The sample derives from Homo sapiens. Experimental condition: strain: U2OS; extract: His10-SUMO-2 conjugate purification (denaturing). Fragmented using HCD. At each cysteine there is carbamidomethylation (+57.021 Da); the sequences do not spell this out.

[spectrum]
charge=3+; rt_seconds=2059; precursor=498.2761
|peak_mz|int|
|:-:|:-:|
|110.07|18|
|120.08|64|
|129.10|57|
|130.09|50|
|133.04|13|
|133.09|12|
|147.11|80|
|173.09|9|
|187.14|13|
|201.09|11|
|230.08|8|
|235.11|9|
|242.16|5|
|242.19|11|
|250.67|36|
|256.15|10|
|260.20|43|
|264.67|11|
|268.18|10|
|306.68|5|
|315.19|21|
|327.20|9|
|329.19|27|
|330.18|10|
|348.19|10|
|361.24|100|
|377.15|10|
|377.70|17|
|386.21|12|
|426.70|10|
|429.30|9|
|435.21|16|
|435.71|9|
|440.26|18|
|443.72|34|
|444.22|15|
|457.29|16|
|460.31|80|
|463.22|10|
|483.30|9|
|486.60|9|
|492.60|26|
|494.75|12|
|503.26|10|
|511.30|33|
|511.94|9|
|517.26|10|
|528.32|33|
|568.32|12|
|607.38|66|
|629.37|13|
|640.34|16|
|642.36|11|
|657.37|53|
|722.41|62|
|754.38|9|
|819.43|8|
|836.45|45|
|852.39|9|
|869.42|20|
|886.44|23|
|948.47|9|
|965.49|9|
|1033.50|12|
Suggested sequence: KRTAAENDFVTLK (confidence 99%)
Chemical formula: C65H109N19O21 | Mass error: +1.3 ppm | Bonds covered: 9 of 12 | Organism: Homo sapiens | Precursor neutral mass: 1491.806 Da | Order taken from the database: K1-A4
Peaks accounted for:
y1	147.11
y2	260.20
y3	361.24
y4	460.31
y5	607.38
y6	722.41
y7	836.45
y8	965.49
b4	457.29
b5	528.32
b5^2	264.67
b6	657.37
b6^2	329.19
b7^2	386.21
b8	886.44
b8^2	443.72
b9	1033.50
y1-H2O	129.10
y1-NH3	130.09
y2-H2O	242.19
y7-NH3	819.43
y8-NH3	948.47
b2-NH3	268.18
b4-NH3	440.26
b5-NH3	511.30
b5-NH3^2	256.15
b6-NH3	640.34
b7-NH3	754.38
b7-NH3^2	377.70
b8-NH3	869.42
b8-NH3^2	435.21
a4	429.30
a6	629.37
precursor-NH3^3	492.60
internal-TA	173.09
internal-AE	201.09
internal-ND	230.08
internal-FVT-H2O	330.18
internal-FVT	348.19
internal-NDF	377.15
internal-DFVT	463.22
Imm-F	120.08